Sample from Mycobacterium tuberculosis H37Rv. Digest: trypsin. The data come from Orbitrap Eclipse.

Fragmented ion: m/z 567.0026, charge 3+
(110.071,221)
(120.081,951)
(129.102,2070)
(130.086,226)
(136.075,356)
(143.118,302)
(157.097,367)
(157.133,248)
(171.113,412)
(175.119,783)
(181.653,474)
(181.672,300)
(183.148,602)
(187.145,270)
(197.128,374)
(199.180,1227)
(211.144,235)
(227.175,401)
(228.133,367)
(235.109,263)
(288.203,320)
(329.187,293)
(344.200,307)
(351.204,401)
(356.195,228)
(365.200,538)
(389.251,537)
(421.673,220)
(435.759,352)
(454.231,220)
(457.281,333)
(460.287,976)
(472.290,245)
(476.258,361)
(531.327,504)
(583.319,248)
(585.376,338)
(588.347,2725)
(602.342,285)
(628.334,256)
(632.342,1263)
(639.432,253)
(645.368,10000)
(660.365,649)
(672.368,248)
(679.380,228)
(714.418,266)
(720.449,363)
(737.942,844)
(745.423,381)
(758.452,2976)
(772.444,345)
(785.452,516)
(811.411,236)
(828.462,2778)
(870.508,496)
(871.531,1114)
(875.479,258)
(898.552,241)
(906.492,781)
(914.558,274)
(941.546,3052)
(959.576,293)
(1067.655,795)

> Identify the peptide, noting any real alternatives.
GVAEKFPVLLGGAALTR (prob. 99%)

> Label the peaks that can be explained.
  120.081 immonium F
  129.102 a(2)
  143.118 int. VA-CO
  157.097 b(2)
  171.113 int. VA
  175.119 y(1)
  197.128 int. PV
  199.180 int. LL-CO
  227.175 int. LL
  228.133 b(3)
  356.195 b(7)-H2O^2
  365.200 b(7)^2
  389.251 y(3)
  457.281 int. FPVL
  460.287 y(4)
  472.290 int. KFPV
  531.327 y(5)
  588.347 y(6)
  632.342 b(6)
  645.368 y(7)
  758.452 y(8)
  828.462 b(8)
  871.531 y(9)
  941.546 b(9)
  1067.655 y(11)

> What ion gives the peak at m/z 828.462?
The peak at m/z 828.462 comes from b(8), that is, the first 8 residues (GVAEKFPV), charge 1+.